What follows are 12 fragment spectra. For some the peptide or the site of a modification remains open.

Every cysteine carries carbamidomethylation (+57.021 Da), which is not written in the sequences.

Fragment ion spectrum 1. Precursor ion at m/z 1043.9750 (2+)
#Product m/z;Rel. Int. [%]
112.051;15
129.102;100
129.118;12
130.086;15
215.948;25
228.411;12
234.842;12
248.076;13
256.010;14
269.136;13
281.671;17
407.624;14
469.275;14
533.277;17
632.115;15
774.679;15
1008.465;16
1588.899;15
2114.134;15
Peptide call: no peptide assigned
Precursor neutral mass: 2085.935 Da

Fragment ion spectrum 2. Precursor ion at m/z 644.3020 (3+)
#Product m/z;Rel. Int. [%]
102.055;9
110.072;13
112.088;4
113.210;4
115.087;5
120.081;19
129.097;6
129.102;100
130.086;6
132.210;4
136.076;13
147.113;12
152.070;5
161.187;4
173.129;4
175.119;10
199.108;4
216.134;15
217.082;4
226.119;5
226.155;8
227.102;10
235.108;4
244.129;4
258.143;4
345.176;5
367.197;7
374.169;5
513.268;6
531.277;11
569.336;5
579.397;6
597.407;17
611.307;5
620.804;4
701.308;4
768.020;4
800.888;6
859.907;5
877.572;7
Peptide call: no reliable match
Precursor neutral mass: 1929.884 Da

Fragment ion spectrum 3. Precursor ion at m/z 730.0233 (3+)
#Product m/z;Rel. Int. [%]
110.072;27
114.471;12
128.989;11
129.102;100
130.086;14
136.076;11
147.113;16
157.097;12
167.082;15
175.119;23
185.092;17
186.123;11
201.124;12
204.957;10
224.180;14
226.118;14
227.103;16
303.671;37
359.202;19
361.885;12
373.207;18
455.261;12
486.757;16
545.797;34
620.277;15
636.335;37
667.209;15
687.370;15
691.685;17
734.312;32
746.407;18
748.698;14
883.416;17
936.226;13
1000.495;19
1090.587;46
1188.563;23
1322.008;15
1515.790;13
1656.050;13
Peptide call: no reliable match
Precursor neutral mass: 2187.048 Da

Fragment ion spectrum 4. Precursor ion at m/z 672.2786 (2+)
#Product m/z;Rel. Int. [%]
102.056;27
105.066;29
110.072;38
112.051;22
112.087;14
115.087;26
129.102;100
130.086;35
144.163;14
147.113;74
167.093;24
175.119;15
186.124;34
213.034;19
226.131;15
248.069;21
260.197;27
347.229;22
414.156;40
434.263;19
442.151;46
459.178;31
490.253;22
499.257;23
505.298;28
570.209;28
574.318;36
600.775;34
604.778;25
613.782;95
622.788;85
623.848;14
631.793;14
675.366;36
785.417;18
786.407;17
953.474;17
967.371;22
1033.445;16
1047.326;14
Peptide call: none found
Precursor neutral mass: 1342.543 Da

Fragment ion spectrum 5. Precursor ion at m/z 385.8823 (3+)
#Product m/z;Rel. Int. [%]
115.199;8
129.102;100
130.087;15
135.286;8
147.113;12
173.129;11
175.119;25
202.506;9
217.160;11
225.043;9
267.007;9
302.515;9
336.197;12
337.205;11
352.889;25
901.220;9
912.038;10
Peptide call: no peptide assigned
Precursor neutral mass: 1154.625 Da

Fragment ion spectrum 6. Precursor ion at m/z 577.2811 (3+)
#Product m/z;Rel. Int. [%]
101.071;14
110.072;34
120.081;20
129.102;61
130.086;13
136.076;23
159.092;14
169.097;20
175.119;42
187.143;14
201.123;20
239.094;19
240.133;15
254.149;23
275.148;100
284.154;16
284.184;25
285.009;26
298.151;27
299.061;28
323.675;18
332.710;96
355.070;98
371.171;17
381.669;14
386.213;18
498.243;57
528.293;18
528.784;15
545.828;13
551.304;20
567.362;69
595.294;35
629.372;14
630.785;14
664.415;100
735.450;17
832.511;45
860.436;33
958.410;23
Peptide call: unassigned
Precursor neutral mass: 1728.821 Da

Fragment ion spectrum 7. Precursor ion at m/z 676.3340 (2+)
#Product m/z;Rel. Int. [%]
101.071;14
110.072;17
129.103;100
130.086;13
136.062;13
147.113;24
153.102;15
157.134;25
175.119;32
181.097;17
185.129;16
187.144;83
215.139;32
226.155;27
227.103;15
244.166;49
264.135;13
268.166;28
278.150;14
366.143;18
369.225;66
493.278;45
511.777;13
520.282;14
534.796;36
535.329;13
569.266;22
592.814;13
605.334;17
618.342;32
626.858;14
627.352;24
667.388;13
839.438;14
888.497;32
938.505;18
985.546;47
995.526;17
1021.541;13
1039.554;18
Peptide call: no confident match
Precursor neutral mass: 1350.653 Da

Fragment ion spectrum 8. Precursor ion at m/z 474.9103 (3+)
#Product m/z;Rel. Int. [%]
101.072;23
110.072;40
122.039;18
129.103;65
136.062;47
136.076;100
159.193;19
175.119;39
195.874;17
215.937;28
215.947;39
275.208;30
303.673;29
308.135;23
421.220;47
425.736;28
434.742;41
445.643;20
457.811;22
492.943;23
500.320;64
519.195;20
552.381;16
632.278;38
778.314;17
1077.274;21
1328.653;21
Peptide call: T(ph)HSLLYQPQKK, 90%; else THS(ph)LLYQPQKK, 5%
Share of listed intensity explained: 50%
Bonds covered: 4 of 10
Precursor neutral mass: 1421.709 Da
Residues the ladder does not order: T1-L4, Y6-Q7, P8-Q9
Ions assigned, assuming the first:
101.072: immonium Q
110.072: immonium H
129.103: y1-H2O
136.076: immonium Y
275.208: y2
308.135: b3-H3PO4
421.220: b4-H3PO4
500.320: y4
519.195: b4
632.278: b5

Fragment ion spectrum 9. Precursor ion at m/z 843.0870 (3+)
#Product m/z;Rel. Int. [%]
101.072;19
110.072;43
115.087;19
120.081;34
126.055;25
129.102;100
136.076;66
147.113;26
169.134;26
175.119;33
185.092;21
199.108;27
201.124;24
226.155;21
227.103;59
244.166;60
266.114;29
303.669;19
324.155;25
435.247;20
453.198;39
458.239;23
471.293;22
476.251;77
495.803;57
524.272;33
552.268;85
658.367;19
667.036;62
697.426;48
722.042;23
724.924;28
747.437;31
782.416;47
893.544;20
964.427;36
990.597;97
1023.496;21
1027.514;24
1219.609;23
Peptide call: no peptide assigned
Precursor neutral mass: 2526.239 Da

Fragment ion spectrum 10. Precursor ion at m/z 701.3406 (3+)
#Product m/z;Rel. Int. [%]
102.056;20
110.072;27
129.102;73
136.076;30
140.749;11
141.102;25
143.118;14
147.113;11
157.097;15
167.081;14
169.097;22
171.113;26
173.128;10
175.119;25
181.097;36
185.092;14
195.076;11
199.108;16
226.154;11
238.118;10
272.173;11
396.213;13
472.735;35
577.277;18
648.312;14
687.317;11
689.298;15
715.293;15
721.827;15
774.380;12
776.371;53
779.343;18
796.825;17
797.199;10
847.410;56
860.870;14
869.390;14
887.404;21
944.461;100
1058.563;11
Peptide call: no reliable match
Precursor neutral mass: 2101.000 Da

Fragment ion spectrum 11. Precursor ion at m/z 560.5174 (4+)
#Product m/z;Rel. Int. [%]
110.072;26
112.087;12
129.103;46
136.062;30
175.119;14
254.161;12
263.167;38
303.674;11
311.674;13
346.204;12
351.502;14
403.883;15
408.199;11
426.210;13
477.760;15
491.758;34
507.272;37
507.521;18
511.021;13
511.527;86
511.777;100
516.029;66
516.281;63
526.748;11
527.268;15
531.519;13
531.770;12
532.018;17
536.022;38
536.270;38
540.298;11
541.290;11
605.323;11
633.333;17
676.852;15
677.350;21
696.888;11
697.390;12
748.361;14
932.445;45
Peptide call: no confident match
Precursor neutral mass: 2238.040 Da

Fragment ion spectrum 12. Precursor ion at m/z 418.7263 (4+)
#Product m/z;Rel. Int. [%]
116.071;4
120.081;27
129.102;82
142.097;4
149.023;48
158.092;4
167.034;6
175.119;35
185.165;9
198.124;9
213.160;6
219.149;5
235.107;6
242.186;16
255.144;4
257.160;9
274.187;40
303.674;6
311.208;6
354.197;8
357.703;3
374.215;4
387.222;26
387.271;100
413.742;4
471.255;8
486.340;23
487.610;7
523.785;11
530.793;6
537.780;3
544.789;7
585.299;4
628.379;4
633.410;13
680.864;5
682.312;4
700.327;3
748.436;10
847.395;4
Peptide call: LKSKGS(ph)DKDFVIVR, 70%; else LKS(ph)KGSDKDFVIVR, 30%
Precursor neutral mass: 1670.876 Da
Ions assigned, assuming the first:
120.081: immonium F
158.092: y1-NH3
175.119: y1
185.165: int. VI-CO
213.160: int. VI
242.186: b2
257.160: y2-NH3
274.187: y2
311.208: b3-H2O
387.271: y3
413.742: b8-H3PO4++
471.255: b9-H3PO4++
486.340: y4
530.793: y9-H3PO4++
544.789: b10-H3PO4++
633.410: y5
748.436: y6

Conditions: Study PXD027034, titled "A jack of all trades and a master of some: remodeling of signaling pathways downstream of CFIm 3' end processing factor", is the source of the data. Sample species: Homo sapiens. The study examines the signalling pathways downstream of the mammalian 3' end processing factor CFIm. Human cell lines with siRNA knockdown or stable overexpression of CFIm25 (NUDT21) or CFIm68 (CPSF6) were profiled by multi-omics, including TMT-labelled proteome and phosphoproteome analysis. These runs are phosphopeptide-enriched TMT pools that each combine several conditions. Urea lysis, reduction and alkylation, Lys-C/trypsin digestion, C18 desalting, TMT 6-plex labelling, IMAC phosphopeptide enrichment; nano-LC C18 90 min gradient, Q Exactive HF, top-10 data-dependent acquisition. The peptides were measured on Q Exactive HF.